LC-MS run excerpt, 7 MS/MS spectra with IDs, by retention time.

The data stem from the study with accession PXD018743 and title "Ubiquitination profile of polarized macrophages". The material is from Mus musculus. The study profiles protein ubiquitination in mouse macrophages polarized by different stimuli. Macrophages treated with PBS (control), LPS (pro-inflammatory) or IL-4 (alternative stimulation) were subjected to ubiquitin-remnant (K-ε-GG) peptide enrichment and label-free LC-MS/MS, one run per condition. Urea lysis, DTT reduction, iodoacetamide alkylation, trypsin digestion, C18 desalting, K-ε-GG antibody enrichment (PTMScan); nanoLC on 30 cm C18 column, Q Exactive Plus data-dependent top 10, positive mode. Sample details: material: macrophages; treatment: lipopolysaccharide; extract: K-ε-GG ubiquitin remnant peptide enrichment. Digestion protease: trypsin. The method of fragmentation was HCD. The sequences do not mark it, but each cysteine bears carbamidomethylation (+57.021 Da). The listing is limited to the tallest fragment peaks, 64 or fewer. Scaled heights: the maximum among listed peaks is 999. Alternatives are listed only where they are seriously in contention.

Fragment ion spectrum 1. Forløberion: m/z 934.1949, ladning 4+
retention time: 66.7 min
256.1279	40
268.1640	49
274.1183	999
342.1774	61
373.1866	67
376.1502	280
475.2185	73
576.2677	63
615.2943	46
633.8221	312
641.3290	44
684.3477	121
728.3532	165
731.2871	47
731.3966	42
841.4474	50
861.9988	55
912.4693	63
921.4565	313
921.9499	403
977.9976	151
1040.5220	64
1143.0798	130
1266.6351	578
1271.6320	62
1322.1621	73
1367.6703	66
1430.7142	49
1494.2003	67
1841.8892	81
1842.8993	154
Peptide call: SWVNQMESQTGEASK[+114.0429]LPYDVTPEQALSHEEVK as its M+2 isotope [fairly confident, 90%]
Modified residues: a diglycine remnant of ubiquitin on K15 | Molecular formula: C160H247N43O58S | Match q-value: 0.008 | From protein: Ras GTPase-activating-like protein IQGAP1 (Iqgap1, Q9JKF1)
Fragment matches:
256.1279	40 "?"
268.1640	49 "?"
274.1183	999 "b2"
342.1774	61 "int. VNQ"
373.1866	67 "b3"
376.1502	280 "int. PYD"
475.2185	73 "int. PYDV"
576.2677	63 "int. PYDVT"
615.2943	46 "b5"
633.8221	312 "y11²⁺"
641.3290	44 "y5"
684.3477	121 "y12²⁺"
728.3532	165 "y6"
731.2871	47 "?"
731.3966	42 "?"
841.4474	50 "y7"
861.9988	55 "?"
912.4693	63 "y8"
921.4565	313 "y16²⁺"
921.9499	403 "y16²⁺ M+1"
977.9976	151 "y17²⁺"
1040.5220	64 "y9"
1143.0798	130 "?"
1266.6351	578 "y11"
1271.6320	62 "?"
1322.1621	73 "?"
1367.6703	66 "y12"
1430.7142	49 "?"
1494.2003	67 "b26-NH3²⁺"
1841.8892	81 "y16"
1842.8993	154 "y16 M+1"

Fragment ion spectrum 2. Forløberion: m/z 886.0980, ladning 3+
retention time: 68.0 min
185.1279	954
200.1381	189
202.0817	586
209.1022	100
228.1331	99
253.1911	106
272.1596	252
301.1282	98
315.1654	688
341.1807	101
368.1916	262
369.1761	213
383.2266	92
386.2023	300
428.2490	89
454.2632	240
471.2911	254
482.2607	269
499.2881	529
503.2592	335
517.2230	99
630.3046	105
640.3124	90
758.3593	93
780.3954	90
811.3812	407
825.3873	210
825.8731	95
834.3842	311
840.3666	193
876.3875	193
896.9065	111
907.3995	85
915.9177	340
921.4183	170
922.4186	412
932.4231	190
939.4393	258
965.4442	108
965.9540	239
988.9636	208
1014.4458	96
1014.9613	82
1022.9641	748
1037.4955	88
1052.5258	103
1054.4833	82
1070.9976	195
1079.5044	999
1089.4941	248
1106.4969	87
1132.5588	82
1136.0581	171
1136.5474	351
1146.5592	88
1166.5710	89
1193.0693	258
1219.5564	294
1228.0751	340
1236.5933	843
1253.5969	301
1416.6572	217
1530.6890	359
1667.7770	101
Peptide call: ALSNLIDVYHNYSNIQGNHHALY [confident, 99%]
Modified residues: none | Molecular formula: C119H174N34O36 | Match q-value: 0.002 | From protein: Protein S100-A8 (S100a8, P27005) | Cleavage: one end was not made by the enzyme
Fragment matches:
185.1279	954 "b2"
200.1381	189 "int. NL-CO"
202.0817	586 "int. SN"
209.1022	100 "int. HA"
228.1331	99 "int. NL"
253.1911	106 "?"
272.1596	252 "b3"
301.1282	98 "int. YH"
315.1654	688 "int. LSN"
341.1807	101 "?"
368.1916	262 "b4-H2O"
369.1761	213 "b4-NH3"
383.2266	92 "?"
386.2023	300 "b4"
428.2490	89 "int. LSNL"
454.2632	240 "?"
471.2911	254 "a5"
482.2607	269 "b5-NH3"
499.2881	529 "b5"
503.2592	335 "y4"
517.2230	99 "?"
630.3046	105 "?"
640.3124	90 "y5"
758.3593	93 "?"
780.3954	90 "?"
811.3812	407 "y7"
825.3873	210 "y14-H2O²⁺"
825.8731	95 "y14-NH3²⁺"
834.3842	311 "y14²⁺"
840.3666	193 "?"
876.3875	193 "?"
896.9065	111 "?"
907.3995	85 "y15-NH3²⁺"
915.9177	340 "y15²⁺"
921.4183	170 "?"
922.4186	412 "y8-NH3"
932.4231	190 "?"
939.4393	258 "y8"
965.4442	108 "y16²⁺"
965.9540	239 "y16²⁺ M+1"
988.9636	208 "?"
1014.4458	96 "y17-NH3²⁺"
1014.9613	82 "?"
1022.9641	748 "y17²⁺"
1037.4955	88 "?"
1052.5258	103 "y9"
1054.4833	82 "?"
1070.9976	195 "y18-NH3²⁺"
1079.5044	999 "y18²⁺"
1089.4941	248 "?"
1106.4969	87 "?"
1132.5588	82 "?"
1136.0581	171 "?"
1136.5474	351 "?"
1146.5592	88 "?"
1166.5710	89 "y10"
1193.0693	258 "y20²⁺"
1219.5564	294 "?"
1228.0751	340 "y21-NH3²⁺"
1236.5933	843 "y21²⁺"
1253.5969	301 "y11"
1416.6572	217 "y12"
1530.6890	359 "?"
1667.7770	101 "y14"

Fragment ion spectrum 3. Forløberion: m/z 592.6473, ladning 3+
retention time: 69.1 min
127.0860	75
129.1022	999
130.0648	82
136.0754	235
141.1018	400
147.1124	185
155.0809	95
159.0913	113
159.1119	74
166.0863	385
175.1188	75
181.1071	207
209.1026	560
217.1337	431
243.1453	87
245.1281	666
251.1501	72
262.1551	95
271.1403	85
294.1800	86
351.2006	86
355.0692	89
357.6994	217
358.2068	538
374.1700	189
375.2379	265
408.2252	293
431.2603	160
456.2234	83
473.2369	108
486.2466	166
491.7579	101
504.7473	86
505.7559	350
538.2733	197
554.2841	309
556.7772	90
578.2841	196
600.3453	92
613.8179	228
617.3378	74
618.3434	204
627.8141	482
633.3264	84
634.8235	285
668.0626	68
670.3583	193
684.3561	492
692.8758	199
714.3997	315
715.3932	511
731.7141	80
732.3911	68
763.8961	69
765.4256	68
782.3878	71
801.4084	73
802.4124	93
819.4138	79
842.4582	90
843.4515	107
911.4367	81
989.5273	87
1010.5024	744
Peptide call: HANSKPFEVPFLK[+114.0429]F as its M+1 isotope [confident, 99%]
Modified residues: a diglycine remnant of ubiquitin on K13 | Molecular formula: C85H123N21O21 | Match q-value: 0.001 | From protein: ADP-sugar pyrophosphatase (Nudt5, Q9JKX6)
Fragment matches:
127.0860	75 "?"
129.1022	999 "?"
130.0648	82 "?"
136.0754	235 "?"
141.1018	400 "?"
147.1124	185 "?"
155.0809	95 "?"
159.0913	113 "?"
159.1119	74 "?"
166.0863	385 "y1"
175.1188	75 "?"
181.1071	207 "a2"
209.1026	560 "b2"
217.1337	431 "?"
243.1453	87 "?"
245.1281	666 "?"
251.1501	72 "?"
262.1551	95 "?"
271.1403	85 "?"
294.1800	86 "?"
351.2006	86 "?"
355.0692	89 "?"
357.6994	217 "?"
358.2068	538 "?"
374.1700	189 "int. PFE"
375.2379	265 "?"
408.2252	293 "y2"
431.2603	160 "?"
456.2234	83 "b8²⁺"
473.2369	108 "int. PFEV"
486.2466	166 "?"
491.7579	101 "?"
504.7473	86 "?"
505.7559	350 "b9²⁺"
538.2733	197 "b5"
554.2841	309 "b10²⁺"
556.7772	90 "?"
578.2841	196 "?"
600.3453	92 "int. PFLK[+114.0429]"
613.8179	228 "?"
617.3378	74 "?"
618.3434	204 "?"
627.8141	482 "b11²⁺"
633.3264	84 "?"
634.8235	285 "?"
668.0626	68 "?"
670.3583	193 "?"
684.3561	492 "b12²⁺"
692.8758	199 "?"
714.3997	315 "?"
715.3932	511 "?"
731.7141	80 "?"
732.3911	68 "?"
763.8961	69 "?"
765.4256	68 "y5"
782.3878	71 "b7"
801.4084	73 "?"
802.4124	93 "?"
819.4138	79 "?"
842.4582	90 "?"
843.4515	107 "?"
911.4367	81 "b8"
989.5273	87 "?"
1010.5024	744 "b9"

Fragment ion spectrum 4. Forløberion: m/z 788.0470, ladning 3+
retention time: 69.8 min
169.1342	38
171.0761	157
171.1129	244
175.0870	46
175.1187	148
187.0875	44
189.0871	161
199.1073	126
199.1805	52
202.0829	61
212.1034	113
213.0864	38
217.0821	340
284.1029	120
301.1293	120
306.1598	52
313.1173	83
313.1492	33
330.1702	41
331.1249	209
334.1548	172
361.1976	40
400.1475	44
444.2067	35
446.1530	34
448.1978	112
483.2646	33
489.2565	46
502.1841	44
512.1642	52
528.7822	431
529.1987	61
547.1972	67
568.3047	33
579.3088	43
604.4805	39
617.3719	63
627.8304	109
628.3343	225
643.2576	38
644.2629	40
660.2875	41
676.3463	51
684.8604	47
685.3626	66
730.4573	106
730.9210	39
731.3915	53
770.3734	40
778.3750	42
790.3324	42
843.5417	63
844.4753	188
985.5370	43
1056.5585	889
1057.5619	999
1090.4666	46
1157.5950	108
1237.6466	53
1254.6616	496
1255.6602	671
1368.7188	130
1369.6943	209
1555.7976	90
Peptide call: TDNSEIFWNPTPDIK[+114.0429]QWR as its M+1 isotope [confident, 98%]
Modified residues: a diglycine remnant of ubiquitin on K15 | Molecular formula: C106H153N29O33 | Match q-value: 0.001 | From protein: Oxysterol-binding protein-related protein 8 (Osbpl8, B9EJ86)
Fragment matches:
169.1342	38 "?"
171.0761	157 "?"
171.1129	244 "int. PT-CO"
175.0870	46 "?"
175.1187	148 "y1"
187.0875	44 "?"
189.0871	161 "a2"
199.1073	126 "int. PT"
199.1805	52 "?"
202.0829	61 "int. NS"
212.1034	113 "int. NP"
213.0864	38 "int. PD"
217.0821	340 "b2"
284.1029	120 "?"
301.1293	120 "int. WN"
306.1598	52 "int. FW-CO"
313.1173	83 "b3-H2O"
313.1492	33 "int. NPT"
330.1702	41 "?"
331.1249	209 "b3"
334.1548	172 "int. FW"
361.1976	40 "y2"
400.1475	44 "b4-H2O"
444.2067	35 "int. NSEI"
446.1530	34 "int. DNSE"
448.1978	112 "int. FWN"
483.2646	33 "?"
489.2565	46 "y3"
502.1841	44 "?"
512.1642	52 "?"
528.7822	431 "y7²⁺"
529.1987	61 "b5-H2O"
547.1972	67 "b5"
568.3047	33 "int. PDIK[+114.0429]"
579.3088	43 "y8²⁺"
604.4805	39 "?"
617.3719	63 "?"
627.8304	109 "y9²⁺"
628.3343	225 "y9²⁺ M+1"
643.2576	38 "b6-NH3"
644.2629	40 "b6-NH3 M+1"
660.2875	41 "b6"
676.3463	51 "y10-NH3²⁺"
684.8604	47 "y10²⁺"
685.3626	66 "y10²⁺ M+1"
730.4573	106 "?"
730.9210	39 "?"
731.3915	53 "y4"
770.3734	40 "?"
778.3750	42 "?"
790.3324	42 "b7-NH3"
843.5417	63 "?"
844.4753	188 "y5"
985.5370	43 "?"
1056.5585	889 "y7"
1057.5619	999 "y7 M+1"
1090.4666	46 "b9-NH3"
1157.5950	108 "y8"
1237.6466	53 "y9-NH3"
1254.6616	496 "y9"
1255.6602	671 "y9 M+1"
1368.7188	130 "y10"
1369.6943	209 "?"
1555.7976	90 "?"

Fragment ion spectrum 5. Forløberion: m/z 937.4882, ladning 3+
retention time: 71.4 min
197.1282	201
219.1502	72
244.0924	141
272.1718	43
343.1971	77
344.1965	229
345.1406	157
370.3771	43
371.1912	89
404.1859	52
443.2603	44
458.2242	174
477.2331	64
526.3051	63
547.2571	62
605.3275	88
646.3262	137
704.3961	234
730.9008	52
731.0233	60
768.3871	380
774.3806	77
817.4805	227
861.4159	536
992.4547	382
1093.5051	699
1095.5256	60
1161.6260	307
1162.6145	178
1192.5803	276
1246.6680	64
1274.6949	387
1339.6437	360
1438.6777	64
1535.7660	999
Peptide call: VKDVYVITDQIPVFVTMSQK[+114.0429]NDR as its M+1 isotope [confident, 99%]
Modified residues: a diglycine remnant of ubiquitin on K20 | Molecular formula: C124H201N33O39S | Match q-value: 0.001 | From protein: Transmembrane glycoprotein NMB (Gpnmb, Q99P91)
Fragment matches:
197.1282	201 "int. PV"
219.1502	72 "?"
244.0924	141 "int. DQ"
272.1718	43 "?"
343.1971	77 "b3"
344.1965	229 "int. PVF"
345.1406	157 "int. TDQ"
370.3771	43 "?"
371.1912	89 "?"
404.1859	52 "y3"
443.2603	44 "?"
458.2242	174 "int. ITDQ"
477.2331	64 "int. DVYV"
526.3051	63 "?"
547.2571	62 "y8²⁺"
605.3275	88 "b5"
646.3262	137 "y4"
704.3961	234 "b6"
730.9008	52 "?"
731.0233	60 "?"
768.3871	380 "y12²⁺"
774.3806	77 "y5"
817.4805	227 "b7"
861.4159	536 "y6"
992.4547	382 "y7"
1093.5051	699 "y8"
1095.5256	60 "?"
1161.6260	307 "b10"
1162.6145	178 "?"
1192.5803	276 "y9"
1246.6680	64 "?"
1274.6949	387 "b11"
1339.6437	360 "y10"
1438.6777	64 "?"
1535.7660	999 "y12"

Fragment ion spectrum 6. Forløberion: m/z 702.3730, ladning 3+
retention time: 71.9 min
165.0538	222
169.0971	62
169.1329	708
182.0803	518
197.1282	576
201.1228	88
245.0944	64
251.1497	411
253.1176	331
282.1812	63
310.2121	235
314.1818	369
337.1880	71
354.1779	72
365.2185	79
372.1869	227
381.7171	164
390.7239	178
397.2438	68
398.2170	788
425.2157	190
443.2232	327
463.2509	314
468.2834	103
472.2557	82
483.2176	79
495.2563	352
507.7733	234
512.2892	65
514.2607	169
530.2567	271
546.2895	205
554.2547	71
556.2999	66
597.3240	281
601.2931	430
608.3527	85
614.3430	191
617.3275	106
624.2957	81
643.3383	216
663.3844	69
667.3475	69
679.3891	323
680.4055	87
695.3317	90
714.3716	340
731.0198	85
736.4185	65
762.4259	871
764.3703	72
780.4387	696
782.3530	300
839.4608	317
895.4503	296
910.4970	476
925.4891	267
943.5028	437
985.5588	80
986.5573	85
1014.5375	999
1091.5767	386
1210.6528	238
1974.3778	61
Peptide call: IHFPLATYAPVISAEK[+114.0429]AY [confident, 99%]
Modified residues: a diglycine remnant of ubiquitin on K16 | Molecular formula: C100H149N23O27 | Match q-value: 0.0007 | Cleavage: one end was not made by the enzyme
Fragment matches:
165.0538	222 "?"
169.0971	62 "int. AP"
169.1329	708 "int. PV-CO"
182.0803	518 "y1"
197.1282	576 "int. PV"
201.1228	88 "int. IS"
245.0944	64 "?"
251.1497	411 "b2"
253.1176	331 "y2"
282.1812	63 "int. PLA"
310.2121	235 "int. PVI"
314.1818	369 "int. K[+114.0429]A"
337.1880	71 "?"
354.1779	72 "int. EK[+114.0429]-H2O"
365.2185	79 "?"
372.1869	227 "int. EK[+114.0429]"
381.7171	164 "b7-H2O²⁺"
390.7239	178 "b7²⁺"
397.2438	68 "int. PVIS"
398.2170	788 "b3"
425.2157	190 "int. AEK[+114.0429]-H2O"
443.2232	327 "int. AEK[+114.0429]"
463.2509	314 "b8-H2O²⁺"
468.2834	103 "int. PVISA"
472.2557	82 "b8²⁺"
483.2176	79 "?"
495.2563	352 "y3"
507.7733	234 "b9²⁺"
512.2892	65 "?"
514.2607	169 "int. AEK[+114.0429]A"
530.2567	271 "int. SAEK[+114.0429]"
546.2895	205 "y9²⁺"
554.2547	71 "?"
556.2999	66 "b10²⁺"
597.3240	281 "int. PVISAE"
601.2931	430 "?"
608.3527	85 "b5"
614.3430	191 "?"
617.3275	106 "int. PLATYA"
624.2957	81 "y4"
643.3383	216 "?"
663.3844	69 "?"
667.3475	69 "?"
679.3891	323 "b6"
680.4055	87 "?"
695.3317	90 "y5"
714.3716	340 "?"
731.0198	85 "?"
736.4185	65 "?"
762.4259	871 "b7-H2O"
764.3703	72 "?"
780.4387	696 "b7"
782.3530	300 "?"
839.4608	317 "?"
895.4503	296 "y7"
910.4970	476 "?"
925.4891	267 "b8-H2O"
943.5028	437 "b8"
985.5588	80 "?"
986.5573	85 "?"
1014.5375	999 "b9"
1091.5767	386 "y9"
1210.6528	238 "b11"
1974.3778	61 "?"

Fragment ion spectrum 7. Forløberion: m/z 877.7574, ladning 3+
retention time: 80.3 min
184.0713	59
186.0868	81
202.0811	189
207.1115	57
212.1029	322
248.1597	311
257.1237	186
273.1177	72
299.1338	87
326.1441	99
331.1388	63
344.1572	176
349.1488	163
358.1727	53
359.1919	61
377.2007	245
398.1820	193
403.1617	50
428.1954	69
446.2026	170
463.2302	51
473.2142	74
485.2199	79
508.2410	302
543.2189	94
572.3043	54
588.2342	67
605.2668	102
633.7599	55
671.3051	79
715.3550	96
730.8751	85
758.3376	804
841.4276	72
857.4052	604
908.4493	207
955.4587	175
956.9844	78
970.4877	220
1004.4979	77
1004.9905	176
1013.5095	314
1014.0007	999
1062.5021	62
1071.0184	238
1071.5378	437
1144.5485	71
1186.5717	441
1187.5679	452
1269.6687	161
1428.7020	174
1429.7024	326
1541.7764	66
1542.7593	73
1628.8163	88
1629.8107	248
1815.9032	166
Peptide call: AANSFNPNWSLK[+114.0429]DTLVSYMETK as its M+1 isotope [fairly confident, 90%]; AANSFNPN[+0.9840]WSLK[+114.0429]DTLVSYMETK [doubtful, 5%]
Modified residues: a diglycine remnant of ubiquitin on K12 | Molecular formula: C116H176N30O38S | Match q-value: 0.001
Fragment matches (best match):
184.0713	59 "int. NS-H2O"
186.0868	81 "int. AN"
202.0811	189 "int. NS"
207.1115	57 "?"
212.1029	322 "int. NP"
248.1597	311 "y2"
257.1237	186 "b3"
273.1177	72 "int. ANS"
299.1338	87 "?"
326.1441	99 "b4-H2O"
331.1388	63 "int. NSF-H2O"
344.1572	176 "b4"
349.1488	163 "int. NSF"
358.1727	53 "int. K[+114.0429]D"
359.1919	61 "y3-H2O"
377.2007	245 "y3"
398.1820	193 "int. PNW"
403.1617	50 "?"
428.1954	69 "?"
446.2026	170 "int. SFNP"
463.2302	51 "?"
473.2142	74 "b5-H2O"
485.2199	79 "?"
508.2410	302 "y4"
543.2189	94 "?"
572.3043	54 "int. LK[+114.0429]DT"
588.2342	67 "b6-NH3"
605.2668	102 "b6"
633.7599	55 "?"
671.3051	79 "y5"
715.3550	96 "?"
730.8751	85 "?"
758.3376	804 "y6"
841.4276	72 "?"
857.4052	604 "y7"
908.4493	207 "?"
955.4587	175 "?"
956.9844	78 "?"
970.4877	220 "y8"
1004.4979	77 "y16-H2O²⁺"
1004.9905	176 "y16-NH3²⁺"
1013.5095	314 "?"
1014.0007	999 "?"
1062.5021	62 "?"
1071.0184	238 "?"
1071.5378	437 "y9"
1144.5485	71 "?"
1186.5717	441 "y10"
1187.5679	452 "y19²⁺"
1269.6687	161 "?"
1428.7020	174 "y11"
1429.7024	326 "y11 M+1"
1541.7764	66 "y12"
1542.7593	73 "?"
1628.8163	88 "y13"
1629.8107	248 "y13 M+1"
1815.9032	166 "?"